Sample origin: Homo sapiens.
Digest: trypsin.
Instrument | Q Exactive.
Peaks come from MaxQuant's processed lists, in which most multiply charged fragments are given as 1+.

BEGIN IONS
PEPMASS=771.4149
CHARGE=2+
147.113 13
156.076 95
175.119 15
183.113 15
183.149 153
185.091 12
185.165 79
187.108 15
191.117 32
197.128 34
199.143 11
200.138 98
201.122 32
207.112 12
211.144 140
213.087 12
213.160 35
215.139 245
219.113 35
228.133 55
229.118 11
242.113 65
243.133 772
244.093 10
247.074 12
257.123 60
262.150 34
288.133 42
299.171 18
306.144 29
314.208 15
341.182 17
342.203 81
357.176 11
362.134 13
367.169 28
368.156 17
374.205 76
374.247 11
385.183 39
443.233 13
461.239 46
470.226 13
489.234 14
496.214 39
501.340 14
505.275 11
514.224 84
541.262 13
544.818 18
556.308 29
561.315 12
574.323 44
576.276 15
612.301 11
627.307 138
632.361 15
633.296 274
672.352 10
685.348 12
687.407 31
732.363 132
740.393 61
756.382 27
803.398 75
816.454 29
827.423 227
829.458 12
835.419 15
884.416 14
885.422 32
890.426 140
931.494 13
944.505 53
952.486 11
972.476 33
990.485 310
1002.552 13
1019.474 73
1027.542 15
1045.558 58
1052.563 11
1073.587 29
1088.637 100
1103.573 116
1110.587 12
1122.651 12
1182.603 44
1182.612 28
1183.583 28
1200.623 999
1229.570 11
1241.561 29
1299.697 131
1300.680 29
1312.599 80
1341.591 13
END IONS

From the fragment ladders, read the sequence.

The 2+ precursor at m/z 771.4149 corresponds to a neutral mass of 1540.815 Da.

y ladder from the C-terminus, baseline water + proton = 19.018:
y1 156.076: +137.058 = H
y2 257.123: +101.047 = T
y3 385.183: +128.060 = Q
y4 514.224: +129.041 = E
y5 627.307: +113.083 = L/I
y6 740.393: +113.086 = L/I
y7 827.423: +87.030 = S
y8 990.485: +163.062 = Y
y9 1103.573: +113.088 = L/I
y10 1200.623: +97.050 = P
y11 1299.697: +99.074 = V
End of the y ladder to MH+: 242.13 = a gap (could be E + L/I, or K + N, in either order)

b series from the N-terminal end, starting value H+ (1.007):
b2 243.133: +242.126 = a gap (could be E + L/I, or K + N, in either order)
b3 342.203: +99.070 = V

Partial sequence: [242.126]VPLYSLLEQTH. Mass does not tell L from I, so L stands for either.

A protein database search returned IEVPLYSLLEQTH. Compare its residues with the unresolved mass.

IE accounts for the 242.126 gap (calc. 242.127).
The peptide's calculated mass is 1540.814 Da.

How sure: 99%
Interpreted peaks: y1 (156.08); int(SL-H2O) (183.11); int(PL-CO) (183.15); int(VP) (197.13); int(SL) (201.12); int(PL) (211.14); a2 (215.14); int(EV) (229.12); b2 (243.13); y2 (257.12); a3 (314.21); b3 (342.20); y3-H2O (367.17); y3-NH3 (368.16); int(PLY) (374.21); y3 (385.18); int(PLYS) (461.24); y4-H2O (496.21); y4 (514.22); int(PLYSL) (574.32); y5 (627.31); int(PLYSLL) (687.41); y6 (740.39); y7 (827.42); y8-H2O (972.48); y8 (990.49); y9 (1103.57); y10-H2O (1182.61); y10 (1200.62); y11 (1299.70)